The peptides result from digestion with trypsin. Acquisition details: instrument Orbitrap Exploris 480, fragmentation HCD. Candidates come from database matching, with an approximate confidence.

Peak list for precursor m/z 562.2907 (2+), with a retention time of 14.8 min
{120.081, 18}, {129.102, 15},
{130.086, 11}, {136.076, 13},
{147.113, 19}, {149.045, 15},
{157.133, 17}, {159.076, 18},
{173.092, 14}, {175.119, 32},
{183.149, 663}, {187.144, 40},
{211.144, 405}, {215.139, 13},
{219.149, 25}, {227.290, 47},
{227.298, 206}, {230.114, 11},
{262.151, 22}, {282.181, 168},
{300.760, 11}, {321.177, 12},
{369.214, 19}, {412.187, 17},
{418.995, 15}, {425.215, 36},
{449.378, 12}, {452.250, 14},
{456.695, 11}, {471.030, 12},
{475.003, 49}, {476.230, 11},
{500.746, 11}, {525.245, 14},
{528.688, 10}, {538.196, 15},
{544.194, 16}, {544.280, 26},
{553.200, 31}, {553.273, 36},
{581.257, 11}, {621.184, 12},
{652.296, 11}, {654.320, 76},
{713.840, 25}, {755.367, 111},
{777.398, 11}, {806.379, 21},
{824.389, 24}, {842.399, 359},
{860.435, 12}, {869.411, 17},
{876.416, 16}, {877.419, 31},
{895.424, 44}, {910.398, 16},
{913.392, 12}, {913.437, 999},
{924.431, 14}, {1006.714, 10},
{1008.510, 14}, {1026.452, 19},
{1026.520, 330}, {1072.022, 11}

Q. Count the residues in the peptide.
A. Number of residues: 10.

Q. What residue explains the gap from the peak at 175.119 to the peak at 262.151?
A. The distance between the peaks is 87.032, which fits the residue mass of serine (S), 87.032.

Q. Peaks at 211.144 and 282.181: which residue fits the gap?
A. For a gap of 71.037, the match is alanine (A), with residue mass 71.037.

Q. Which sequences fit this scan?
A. PLASTTQYSR - 99%

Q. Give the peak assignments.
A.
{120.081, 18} ?, {129.102, 15} ?,
{130.086, 11} ?, {136.076, 13} Imm-Y,
{147.113, 19} ?, {149.045, 15} ?,
{157.133, 17} ?, {159.076, 18} int. AS,
{173.092, 14} ?, {175.119, 32} y(1),
{183.149, 663} a(2), {187.144, 40} ?,
{211.144, 405} b(2), {215.139, 13} ?,
{219.149, 25} ?, {227.290, 47} ?,
{227.298, 206} ?, {230.114, 11} int. TQ,
{262.151, 22} y(2), {282.181, 168} b(3),
{300.760, 11} ?, {321.177, 12} ?,
{369.214, 19} b(4), {412.187, 17} ?,
{418.995, 15} ?, {425.215, 36} y(3),
{449.378, 12} ?, {452.250, 14} b(5)-H2O,
{456.695, 11} ?, {471.030, 12} ?,
{475.003, 49} ?, {476.230, 11} ?,
{500.746, 11} ?, {525.245, 14} ?,
{528.688, 10} ?, {538.196, 15} ?,
{544.194, 16} ?, {544.280, 26} ?,
{553.200, 31} ?, {553.273, 36} y(4),
{581.257, 11} ?, {621.184, 12} ?,
{652.296, 11} ?, {654.320, 76} y(5),
{713.840, 25} ?, {755.367, 111} y(6),
{777.398, 11} ?, {806.379, 21} ?,
{824.389, 24} y(7)-H2O, {842.399, 359} y(7),
{860.435, 12} ?, {869.411, 17} ?,
{876.416, 16} ?, {877.419, 31} ?,
{895.424, 44} y(8)-H2O, {910.398, 16} ?,
{913.392, 12} ?, {913.437, 999} y(8),
{924.431, 14} ?, {1006.714, 10} ?,
{1008.510, 14} y(9)-H2O, {1026.452, 19} ?,
{1026.520, 330} y(9), {1072.022, 11} ?

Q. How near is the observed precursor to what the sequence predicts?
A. Against the calculated m/z of 562.2907, the error is -0.1 ppm.

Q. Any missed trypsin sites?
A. None present.

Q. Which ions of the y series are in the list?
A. y1, y2, y3, y4, y5, y6, y7, y8 and y9.